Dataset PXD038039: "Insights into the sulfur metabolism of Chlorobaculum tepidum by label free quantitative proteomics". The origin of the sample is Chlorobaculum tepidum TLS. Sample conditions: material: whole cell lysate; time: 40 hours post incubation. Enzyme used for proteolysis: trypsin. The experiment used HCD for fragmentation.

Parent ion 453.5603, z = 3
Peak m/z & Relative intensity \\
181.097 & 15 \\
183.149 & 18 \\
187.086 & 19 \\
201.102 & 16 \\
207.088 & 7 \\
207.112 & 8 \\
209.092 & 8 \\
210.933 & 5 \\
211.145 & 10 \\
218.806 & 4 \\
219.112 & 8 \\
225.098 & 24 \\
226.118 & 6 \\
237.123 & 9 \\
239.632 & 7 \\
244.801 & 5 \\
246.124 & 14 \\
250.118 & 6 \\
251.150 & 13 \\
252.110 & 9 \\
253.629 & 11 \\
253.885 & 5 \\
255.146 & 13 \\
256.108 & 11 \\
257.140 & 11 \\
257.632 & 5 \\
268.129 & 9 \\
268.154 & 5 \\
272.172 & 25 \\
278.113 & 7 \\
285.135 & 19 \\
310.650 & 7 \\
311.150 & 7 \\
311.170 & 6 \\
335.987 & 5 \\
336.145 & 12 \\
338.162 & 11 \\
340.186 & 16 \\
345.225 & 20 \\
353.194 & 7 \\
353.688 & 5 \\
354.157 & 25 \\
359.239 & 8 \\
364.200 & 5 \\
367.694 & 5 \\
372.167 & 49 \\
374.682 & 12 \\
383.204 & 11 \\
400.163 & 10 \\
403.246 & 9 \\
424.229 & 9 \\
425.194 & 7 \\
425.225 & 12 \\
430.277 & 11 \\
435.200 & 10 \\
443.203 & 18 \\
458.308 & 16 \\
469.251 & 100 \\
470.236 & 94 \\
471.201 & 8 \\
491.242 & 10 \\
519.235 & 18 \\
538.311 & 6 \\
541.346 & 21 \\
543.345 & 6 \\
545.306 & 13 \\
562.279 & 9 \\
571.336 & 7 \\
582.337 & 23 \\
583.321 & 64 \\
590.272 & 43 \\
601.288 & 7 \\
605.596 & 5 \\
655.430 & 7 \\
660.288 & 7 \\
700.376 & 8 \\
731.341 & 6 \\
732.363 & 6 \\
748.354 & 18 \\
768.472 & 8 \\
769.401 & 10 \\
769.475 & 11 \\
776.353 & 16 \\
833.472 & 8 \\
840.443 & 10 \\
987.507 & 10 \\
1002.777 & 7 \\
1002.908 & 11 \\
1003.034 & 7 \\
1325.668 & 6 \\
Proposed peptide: FSHFAWLN[Ammonia-loss]TPR 75%
Precursor neutral mass: 1357.659 Da
Fragment assignments:
y4+ 470.236
y5+ 583.321
b3+ 372.167
b5+ 590.272
y2+ 272.172
b3-H2O+ 354.157
b4+ 519.235
int SHFA 443.203
a6+ 748.354
b6+ 776.353
y2-NH3+ 255.146
y8+ 987.507
a4+ 491.242
y7+ 840.443
y6+ 769.401
a5+ 562.279
a2+ 207.112